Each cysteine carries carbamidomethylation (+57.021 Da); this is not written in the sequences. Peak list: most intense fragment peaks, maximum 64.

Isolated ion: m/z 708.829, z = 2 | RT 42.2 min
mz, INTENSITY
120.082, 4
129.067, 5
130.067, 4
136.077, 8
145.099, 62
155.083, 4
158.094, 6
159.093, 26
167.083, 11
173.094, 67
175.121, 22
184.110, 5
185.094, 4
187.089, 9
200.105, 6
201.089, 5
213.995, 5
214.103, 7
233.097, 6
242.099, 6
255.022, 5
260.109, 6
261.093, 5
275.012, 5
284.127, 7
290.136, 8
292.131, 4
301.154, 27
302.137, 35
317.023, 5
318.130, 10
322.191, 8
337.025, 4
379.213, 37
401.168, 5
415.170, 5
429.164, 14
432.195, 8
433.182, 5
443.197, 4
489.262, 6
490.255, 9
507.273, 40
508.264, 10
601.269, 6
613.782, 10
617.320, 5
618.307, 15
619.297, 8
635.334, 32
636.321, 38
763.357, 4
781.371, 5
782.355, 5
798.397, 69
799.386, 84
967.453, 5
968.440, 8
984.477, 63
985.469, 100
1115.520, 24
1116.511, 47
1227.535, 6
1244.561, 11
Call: TAQ[+0.9840]MWYQQGFR, high, 85%; TAQMWYQ[+0.9840]QGFR, very low, 15%
Chemical formula: C64H89N17O18S; Theoretical neutral mass: 1415.6292 Da; Intensity explained: 56%; Bond coverage: 9 of 10; From protein: DNA polymerase lambda (POLL, Q9UGP5); Observed mass: 1415.643 Da
What each peak is for the first candidate: 175.121 is y1; 322.191 is y2; 379.213 is y3; 507.273 is y4; 635.334 is y5; 798.397 is y6; 984.477 is y7; 1115.520 is y8; 1244.561 is y9; 173.094 is b2; 302.137 is b3; 433.182 is b4; 158.094 is y1-NH3; 489.262 is y4-H2O; 618.307 is y5-NH3; 781.371 is y6-NH3; 967.453 is y7-NH3; 1227.535 is y9-NH3; 155.083 is b2-H2O; 284.127 is b3-H2O; 415.170 is b4-H2O; 145.099 is a2; 201.089 is int AQ[+0.9840]; 233.097 is int Q[+0.9840]M-CO; 261.093 is int Q[+0.9840]M; 290.136 is int MW-CO; 292.131 is int YQ; 318.130 is int MW; 120.082 is F immonium; 136.077 is Y immonium; 159.093 is W immonium

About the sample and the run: Derived from Homo sapiens. The protease used was trypsin. Precursor fragmentation: HCD.